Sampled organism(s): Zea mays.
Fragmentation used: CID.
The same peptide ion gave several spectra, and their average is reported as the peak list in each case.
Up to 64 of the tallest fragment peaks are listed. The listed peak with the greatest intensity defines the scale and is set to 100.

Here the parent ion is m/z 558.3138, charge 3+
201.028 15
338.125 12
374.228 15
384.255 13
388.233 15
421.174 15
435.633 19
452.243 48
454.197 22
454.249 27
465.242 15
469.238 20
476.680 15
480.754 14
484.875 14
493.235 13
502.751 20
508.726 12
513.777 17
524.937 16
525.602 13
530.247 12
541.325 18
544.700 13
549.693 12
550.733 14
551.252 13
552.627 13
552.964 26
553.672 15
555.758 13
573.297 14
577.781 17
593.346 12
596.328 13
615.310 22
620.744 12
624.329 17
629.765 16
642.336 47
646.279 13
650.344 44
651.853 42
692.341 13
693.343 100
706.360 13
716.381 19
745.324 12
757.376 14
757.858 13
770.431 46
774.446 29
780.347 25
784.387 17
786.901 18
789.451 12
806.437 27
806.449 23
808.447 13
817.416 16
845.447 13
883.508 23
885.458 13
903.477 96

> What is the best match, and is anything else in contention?
KIEEAAKPLGFDVQK (prob. 0.99)

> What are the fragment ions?
374.228 is y3; 452.243 is y8++; 530.247 is PLGFD internal; 552.627 is parent-NH3+++; 624.329 is b6-H2O; 642.336 is b6; 650.344 is b12++; 651.853 is y12++; 693.343 is y6; 716.381 is y13++; 770.431 is b7; 806.437 is y7; 885.458 is y8-H2O; 903.477 is y8

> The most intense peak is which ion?
The ion observed at m/z 693.343 is y6. It represents the last 6 residues (GFDVQK), charge 1+.

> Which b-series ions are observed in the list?
b6, b7 and b12.

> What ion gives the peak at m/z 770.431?
m/z 770.431 corresponds to b7, i.e. the first 7 residues (KIEEAAK), charge 1+.